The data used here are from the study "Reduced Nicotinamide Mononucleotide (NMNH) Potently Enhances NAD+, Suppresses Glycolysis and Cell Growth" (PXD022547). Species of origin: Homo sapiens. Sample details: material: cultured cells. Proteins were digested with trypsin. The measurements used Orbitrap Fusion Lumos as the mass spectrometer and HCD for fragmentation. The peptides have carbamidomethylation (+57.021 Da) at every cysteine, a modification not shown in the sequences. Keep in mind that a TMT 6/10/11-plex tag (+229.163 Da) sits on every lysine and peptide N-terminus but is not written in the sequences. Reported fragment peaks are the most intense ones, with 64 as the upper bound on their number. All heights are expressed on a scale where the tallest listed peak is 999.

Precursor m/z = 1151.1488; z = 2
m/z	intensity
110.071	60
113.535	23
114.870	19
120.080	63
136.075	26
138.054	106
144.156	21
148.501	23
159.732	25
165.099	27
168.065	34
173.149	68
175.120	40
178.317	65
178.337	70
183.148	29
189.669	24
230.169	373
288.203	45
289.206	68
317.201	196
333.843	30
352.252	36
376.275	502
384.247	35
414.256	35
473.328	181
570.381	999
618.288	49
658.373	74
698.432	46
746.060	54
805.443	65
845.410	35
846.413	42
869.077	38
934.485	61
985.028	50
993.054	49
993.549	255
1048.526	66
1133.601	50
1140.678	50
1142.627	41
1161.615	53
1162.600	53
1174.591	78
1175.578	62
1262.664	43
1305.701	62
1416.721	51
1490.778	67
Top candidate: SPPFFENLTLDLQPPK, 99%
Calculated monoisotopic mass: 2300.2822 Da; Protein match: Cytoplasmic aconitate hydratase (ACO1, P21399); Protein positions: 645-660; Taxon: Homo sapiens
Ions assigned: 376.275 y1 +K, 473.328 y2 +P, 570.381 y3 +P, 698.432 y4 +Q, 1140.678 y8, 993.054 y15^2, 317.201 b1 +S, 414.256 b2 +P, 658.373 b4 +PF, 805.443 b5 +F, 934.485 b6 +E, 1048.526 b7 +N, 1161.615 b8 +L, 1262.664 b9 +T, 1490.778 b11 +LD, 289.206 a1, 1142.627 p-NH3^2, 618.288 internal PPFFE, 120.080 imm(F), 230.169 tag ion